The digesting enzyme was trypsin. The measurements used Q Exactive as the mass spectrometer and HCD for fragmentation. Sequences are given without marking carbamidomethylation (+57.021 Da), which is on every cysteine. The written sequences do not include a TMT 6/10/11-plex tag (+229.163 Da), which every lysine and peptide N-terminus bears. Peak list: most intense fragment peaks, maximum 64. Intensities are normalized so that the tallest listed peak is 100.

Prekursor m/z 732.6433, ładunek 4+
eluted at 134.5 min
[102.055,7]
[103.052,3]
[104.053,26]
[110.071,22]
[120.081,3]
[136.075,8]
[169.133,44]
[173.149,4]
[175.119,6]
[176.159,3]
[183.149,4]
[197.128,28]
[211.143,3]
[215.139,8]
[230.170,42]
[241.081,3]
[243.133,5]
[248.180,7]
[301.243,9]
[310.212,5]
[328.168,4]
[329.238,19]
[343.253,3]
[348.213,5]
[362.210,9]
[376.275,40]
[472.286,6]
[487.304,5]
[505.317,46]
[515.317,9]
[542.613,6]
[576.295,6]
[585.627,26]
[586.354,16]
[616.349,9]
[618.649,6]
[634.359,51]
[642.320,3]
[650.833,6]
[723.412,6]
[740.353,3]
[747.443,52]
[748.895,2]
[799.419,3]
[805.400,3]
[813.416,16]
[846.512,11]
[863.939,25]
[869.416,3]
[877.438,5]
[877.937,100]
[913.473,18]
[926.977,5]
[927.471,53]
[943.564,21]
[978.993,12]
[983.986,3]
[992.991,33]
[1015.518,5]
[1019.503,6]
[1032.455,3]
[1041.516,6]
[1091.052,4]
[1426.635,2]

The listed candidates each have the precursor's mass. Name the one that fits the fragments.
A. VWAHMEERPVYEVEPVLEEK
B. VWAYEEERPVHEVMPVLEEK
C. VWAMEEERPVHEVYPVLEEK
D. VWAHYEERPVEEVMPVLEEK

D, i.e. VWAHYEERPVEEVMPVLEEK.

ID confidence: 90%
Labelled peaks: 877.937 = b12++; 927.471 = b13++; 747.443 = y4; 634.359 = y3; 505.317 = y2; 169.133 = int PV-CO; 230.170 = whole tag; 376.275 = y1; 992.991 = b14++; 197.128 = int PV; 104.053 = M immonium; 585.627 = b12+++; 110.071 = H immonium; 943.564 = y6; 329.238 = b1; 586.354 = b3; 813.416 = b11++; 846.512 = y5; 515.317 = b2; 301.243 = a1; 616.349 = y3-H2O; 362.210 = b4++; 136.075 = Y immonium; 215.139 = int LE-CO; 102.055 = E immonium; 472.286 = y6++; 723.412 = b4; 618.649 = b13+++; 650.833 = b8++; 1041.516 = b15++; 542.613 = b11+++; 487.304 = y2-H2O; 243.133 = int LE; 310.212 = int PVL; 1015.518 = b6; 328.168 = int VMP; 1091.052 = b16++; 983.986 = b14-H2O++; 642.320 = b8-NH3++; 869.416 = b12-NH3++; 748.895 = b10++